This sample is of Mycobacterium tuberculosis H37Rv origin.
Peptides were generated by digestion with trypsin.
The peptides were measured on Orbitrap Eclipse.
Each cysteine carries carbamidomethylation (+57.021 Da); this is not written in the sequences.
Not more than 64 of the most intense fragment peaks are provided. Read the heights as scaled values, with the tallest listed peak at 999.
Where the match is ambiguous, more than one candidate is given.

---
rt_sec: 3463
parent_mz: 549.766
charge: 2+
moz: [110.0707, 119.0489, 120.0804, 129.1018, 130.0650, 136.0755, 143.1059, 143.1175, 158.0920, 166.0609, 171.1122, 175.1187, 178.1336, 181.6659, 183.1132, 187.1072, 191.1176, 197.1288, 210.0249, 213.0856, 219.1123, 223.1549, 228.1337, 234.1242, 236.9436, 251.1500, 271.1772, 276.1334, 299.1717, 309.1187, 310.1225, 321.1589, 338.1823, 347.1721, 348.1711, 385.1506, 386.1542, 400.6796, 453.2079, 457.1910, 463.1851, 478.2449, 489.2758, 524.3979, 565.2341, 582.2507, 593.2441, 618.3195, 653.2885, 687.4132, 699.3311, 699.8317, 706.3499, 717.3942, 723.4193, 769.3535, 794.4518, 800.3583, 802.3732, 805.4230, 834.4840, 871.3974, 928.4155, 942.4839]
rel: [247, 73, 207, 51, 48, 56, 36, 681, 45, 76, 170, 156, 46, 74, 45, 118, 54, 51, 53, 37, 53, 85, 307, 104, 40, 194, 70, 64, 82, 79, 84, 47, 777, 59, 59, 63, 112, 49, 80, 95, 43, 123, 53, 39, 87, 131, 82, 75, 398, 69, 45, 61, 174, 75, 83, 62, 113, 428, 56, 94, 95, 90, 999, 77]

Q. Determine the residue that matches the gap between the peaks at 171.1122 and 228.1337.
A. Gap 57.0215: glycine (G), residue mass 57.0215.

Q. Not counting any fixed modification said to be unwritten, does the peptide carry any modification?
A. No modifications to list.

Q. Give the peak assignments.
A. [(175.1187, "y(1) +R"), (338.1823, "y(2) +Y"), (453.2079, "y(3) +D"), (582.2507, "y(4) +E"), (653.2885, "y(5) +A"), (800.3583, "y(6) +F"), (400.6796, "y(6)^2+"), (871.3974, "y(7) +A"), (928.4155, "y(8) +G"), (171.1122, "b(2) +AV"), (228.1337, "b(3) +G"), (299.1717, "b(4) +A"), (158.0920, "y(1)-NH3"), (321.1589, "y(2)-NH3"), (143.1175, "a(2)"), (271.1772, "a(4)"), (191.1176, "AF-CO internal"), (219.1123, "AF internal"), (276.1334, "GAF internal"), (347.1721, "GAFA internal"), (463.1851, "FAED internal"), (120.0804, "immonium F"), (136.0755, "immonium Y")]

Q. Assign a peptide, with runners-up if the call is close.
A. AVGAFAEDYR, 0.99
Probably mixed in: LHPDDQHVIDAMTR, charge 3, m/z 549.94; its peaks: b(2) 251.1500, y(4) 478.2449, y(6) 706.3499, y(7) 805.4230, y(8) 942.4839